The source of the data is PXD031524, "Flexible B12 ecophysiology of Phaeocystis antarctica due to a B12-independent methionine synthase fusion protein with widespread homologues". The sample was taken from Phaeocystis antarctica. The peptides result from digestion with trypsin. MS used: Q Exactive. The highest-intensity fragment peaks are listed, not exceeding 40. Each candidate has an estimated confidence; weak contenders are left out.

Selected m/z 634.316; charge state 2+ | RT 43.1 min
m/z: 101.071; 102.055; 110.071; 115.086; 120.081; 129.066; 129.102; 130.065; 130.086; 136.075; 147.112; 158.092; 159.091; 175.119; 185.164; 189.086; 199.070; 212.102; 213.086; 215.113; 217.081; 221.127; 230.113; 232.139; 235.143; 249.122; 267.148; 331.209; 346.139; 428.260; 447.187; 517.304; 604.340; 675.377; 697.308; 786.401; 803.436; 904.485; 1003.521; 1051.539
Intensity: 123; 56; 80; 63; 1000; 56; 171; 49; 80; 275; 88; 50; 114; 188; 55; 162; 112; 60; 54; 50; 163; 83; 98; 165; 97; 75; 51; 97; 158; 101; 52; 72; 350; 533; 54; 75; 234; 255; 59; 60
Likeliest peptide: DTFTQASSVVGR
Estimated probability: 99%
Monoisotopic mass: 1266.6204 Da; Share of listed intensity explained: 74%; Backbone bonds with an ion: 9 of 11; Protein: VCBS repeat-containing protein (PANT1444_LOCUS15376, A0A7S0EZN5); Observed mass: 1266.617 Da
Peak annotations:
immonium Q	101.07
immonium F	120.08
y(1)-NH3	158.09
y(1)	175.12
a(2)	189.09
b(2)-H2O	199.07
TQ-H2O internal	212.10
y(2)-NH3	215.11
b(2)	217.08
TF-CO internal	221.13
TQ internal	230.11
y(2)	232.14
TF internal	249.12
y(3)	331.21
b(3)-H2O	346.14
b(4)-H2O	447.19
y(5)	517.30
y(6)	604.34
y(7)	675.38
y(8)-NH3	786.40
y(8)	803.44
y(9)	904.49
y(10)	1051.54